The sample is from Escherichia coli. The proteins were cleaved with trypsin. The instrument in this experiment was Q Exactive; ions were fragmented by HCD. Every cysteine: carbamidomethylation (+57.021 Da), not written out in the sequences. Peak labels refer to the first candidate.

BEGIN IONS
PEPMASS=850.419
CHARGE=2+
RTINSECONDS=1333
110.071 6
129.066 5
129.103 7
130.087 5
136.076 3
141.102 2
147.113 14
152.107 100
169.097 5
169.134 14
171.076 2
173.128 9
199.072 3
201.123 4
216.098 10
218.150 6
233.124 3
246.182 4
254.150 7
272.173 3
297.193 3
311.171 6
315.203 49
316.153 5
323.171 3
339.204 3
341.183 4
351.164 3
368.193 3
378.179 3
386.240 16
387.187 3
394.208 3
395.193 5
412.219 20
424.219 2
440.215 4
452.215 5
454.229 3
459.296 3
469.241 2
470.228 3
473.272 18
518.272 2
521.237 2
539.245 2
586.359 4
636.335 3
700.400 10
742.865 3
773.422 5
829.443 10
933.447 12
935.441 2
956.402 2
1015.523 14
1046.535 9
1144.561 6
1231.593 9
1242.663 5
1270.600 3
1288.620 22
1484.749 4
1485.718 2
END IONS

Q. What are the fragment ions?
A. {"147.113": "y1", "218.150": "y2", "315.203": "y3", "386.240": "y4", "473.272": "y5", "586.359": "y6", "700.400": "y7", "829.443": "y8", "1015.523": "y9", "1144.561": "y10", "1231.593": "y11", "1288.620": "y12", "1484.749": "y13", "216.098": "b2", "412.219": "b3", "469.241": "b4", "129.103": "y1-H2O", "130.087": "y1-NH3", "201.123": "y2-NH3", "297.193": "y3-H2O", "1270.600": "y12-H2O", "199.072": "b2-NH3", "394.208": "b3-H2O", "395.193": "b3-NH3", "452.215": "b4-NH3", "539.245": "b5-NH3", "141.102": "internal AP-CO", "169.097": "internal AP", "254.150": "internal K(cr)G", "311.171": "internal NK(cr)", "323.171": "internal K(cr)GS-H2O", "341.183": "internal K(cr)GS", "368.193": "internal NK(cr)G", "470.228": "internal K(cr)GSE"}

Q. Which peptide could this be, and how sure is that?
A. TNK(cr)GSEWENLSAPAK
Posterior probability: 0.99

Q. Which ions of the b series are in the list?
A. b2, b3 and b4.

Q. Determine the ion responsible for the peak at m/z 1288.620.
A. What appears at m/z 1288.620 is y12, namely the last 12 residues (GSEWENLSAPAK), charge 1+.

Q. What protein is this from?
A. Protein-export membrane protein SecG (secG, P0AGA1), residues 78 to 92.